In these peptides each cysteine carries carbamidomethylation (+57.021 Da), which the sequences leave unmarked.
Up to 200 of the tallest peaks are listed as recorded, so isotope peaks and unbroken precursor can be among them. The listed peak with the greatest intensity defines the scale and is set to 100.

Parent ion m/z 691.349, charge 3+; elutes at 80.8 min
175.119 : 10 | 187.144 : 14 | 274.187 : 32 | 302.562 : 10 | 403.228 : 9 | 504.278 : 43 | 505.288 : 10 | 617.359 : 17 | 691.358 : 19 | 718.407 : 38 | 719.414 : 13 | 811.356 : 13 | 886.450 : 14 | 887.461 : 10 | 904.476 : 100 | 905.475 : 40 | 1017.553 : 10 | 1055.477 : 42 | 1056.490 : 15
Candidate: LDGASHTEPFLGETLTEVR - 0.99
Molecular formula: C90H142N24O32
Monoisotopic mass: 2071.0222 Da
Explained intensity: 85%
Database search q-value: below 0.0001
Neutral mass: 2071.025 Da
Fragment ions:
175.119 → y1
274.187 → y2
403.228 → y3
504.278 → y4
617.359 → y5
718.407 → y6
719.414 → y6 isotope
811.356 → b8
886.450 → y8-H2O
887.461 → y8-H2O isotope
904.476 → y8
905.475 → y8 isotope
1017.553 → y9
1055.477 → b10

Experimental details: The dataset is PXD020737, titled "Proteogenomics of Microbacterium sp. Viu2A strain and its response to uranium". Sample origin: Microbacterium sp. Shotgun proteomics of the bacterium Microbacterium sp. Viu2A exposed to 10 µM uranyl nitrate versus an unexposed control. Cells were sampled 30 min, 4 h and 24 h after exposure, and proteins were identified against a database derived from the strain's complete genome. Recorded for this sample: strain: Viu2A. Protein digestion was performed with trypsin. Spectra were acquired on Q Exactive HF.